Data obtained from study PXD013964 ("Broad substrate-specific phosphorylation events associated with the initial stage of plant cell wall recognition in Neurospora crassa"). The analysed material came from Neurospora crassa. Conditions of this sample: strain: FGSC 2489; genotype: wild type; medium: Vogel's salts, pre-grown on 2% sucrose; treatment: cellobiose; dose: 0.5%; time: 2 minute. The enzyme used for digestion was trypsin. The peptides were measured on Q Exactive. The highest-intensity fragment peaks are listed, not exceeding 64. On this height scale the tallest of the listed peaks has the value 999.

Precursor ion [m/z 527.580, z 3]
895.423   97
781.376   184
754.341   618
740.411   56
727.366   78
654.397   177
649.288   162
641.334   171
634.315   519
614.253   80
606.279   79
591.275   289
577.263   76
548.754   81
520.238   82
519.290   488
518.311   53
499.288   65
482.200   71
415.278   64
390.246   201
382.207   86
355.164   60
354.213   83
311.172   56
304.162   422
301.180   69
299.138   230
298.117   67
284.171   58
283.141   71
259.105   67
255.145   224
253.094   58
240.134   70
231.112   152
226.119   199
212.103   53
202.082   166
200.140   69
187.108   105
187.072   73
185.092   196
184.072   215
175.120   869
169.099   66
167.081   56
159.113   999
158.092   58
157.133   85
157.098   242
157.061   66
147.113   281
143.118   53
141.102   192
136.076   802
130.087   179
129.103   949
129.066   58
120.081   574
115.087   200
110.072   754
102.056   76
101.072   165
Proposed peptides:
  SVPSGGGGSNFDESKR	almost certain, 99%
Mods: none | Formula: C64H101N21O26 | Matched intensity: 38% | Backbone bonds with an ion: 11 of 15 | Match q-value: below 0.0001 | From protein: Zinc finger protein gcs1 (NCU07734, Q7S8Q7) | Order not fixed by the main ion series: S1-V2, S4-G5, G8-S9, S14-K15
Peak annotations: 159.11 [a2], 175.12 [y1], 120.08 [imm. F], 634.32 [y5], 519.29 [y4], 184.07 [internal SGG-H2O], 390.25 [y3], 781.38 [y6], 202.08 [internal SGG], 649.29 [y13^2+], 187.11 [b2], 895.42 [y7], 520.24 [y9^2+], 548.75 [y10^2+], 577.26 [y11^2+], 102.06 [imm. E], 259.11 [internal GSN], 169.10 [b2-H2O], 158.09 [y1-NH3]